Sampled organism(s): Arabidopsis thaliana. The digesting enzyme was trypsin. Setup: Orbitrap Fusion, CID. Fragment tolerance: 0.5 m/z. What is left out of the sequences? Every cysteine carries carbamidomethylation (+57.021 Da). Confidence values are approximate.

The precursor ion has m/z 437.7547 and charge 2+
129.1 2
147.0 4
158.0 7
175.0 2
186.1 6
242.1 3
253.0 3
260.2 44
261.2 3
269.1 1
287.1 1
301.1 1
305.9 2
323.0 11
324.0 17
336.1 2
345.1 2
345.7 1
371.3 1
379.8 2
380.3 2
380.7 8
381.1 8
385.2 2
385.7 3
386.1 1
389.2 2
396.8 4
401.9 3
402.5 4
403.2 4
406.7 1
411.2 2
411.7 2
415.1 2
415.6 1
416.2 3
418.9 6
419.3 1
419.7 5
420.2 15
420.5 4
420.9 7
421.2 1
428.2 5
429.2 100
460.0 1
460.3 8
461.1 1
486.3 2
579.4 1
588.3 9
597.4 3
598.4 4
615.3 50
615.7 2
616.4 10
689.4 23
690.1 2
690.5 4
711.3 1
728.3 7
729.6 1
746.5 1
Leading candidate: NATKAEIK
Estimated probability: 99%
Close rivals: none
Modified residues: none
Calculated mass: 873.4920 Da
Precursor error: +3.3 ppm
Backbone bonds with an ion: 7 of 7
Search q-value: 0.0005
Precursor neutral mass: 873.495 Da
Order not shown by the fragments: none
Fragment annotation:
129.1 2 y1-H2O
147.0 4 y1
158.0 7 a2
175.0 2 none
186.1 6 b2
242.1 3 y2-H2O
253.0 3 none
260.2 44 y2
261.2 3 none
269.1 1 none
287.1 1 none
301.1 1 none
305.9 2 none
323.0 11 none
324.0 17 none
336.1 2 none
345.1 2 none
345.7 1 none
371.3 1 none
379.8 2 none
380.3 2 none
380.7 8 none
381.1 8 y7^2
385.2 2 none
385.7 3 none
386.1 1 none
389.2 2 y3
396.8 4 none
401.9 3 none
402.5 4 none
403.2 4 none
406.7 1 none
411.2 2 none
411.7 2 none
415.1 2 b4
415.6 1 none
416.2 3 none
418.9 6 none
419.3 1 none
419.7 5 none
420.2 15 none
420.5 4 none
420.9 7 none
421.2 1 none
428.2 5 none
429.2 100 parent-H2O^2
460.0 1 none
460.3 8 y4
461.1 1 y4 iso1
486.3 2 none
579.4 1 none
588.3 9 y5
597.4 3 none
598.4 4 none
615.3 50 b6
615.7 2 none
616.4 10 none
689.4 23 y6
690.1 2 none
690.5 4 none
711.3 1 none
728.3 7 b7
729.6 1 none
746.5 1 none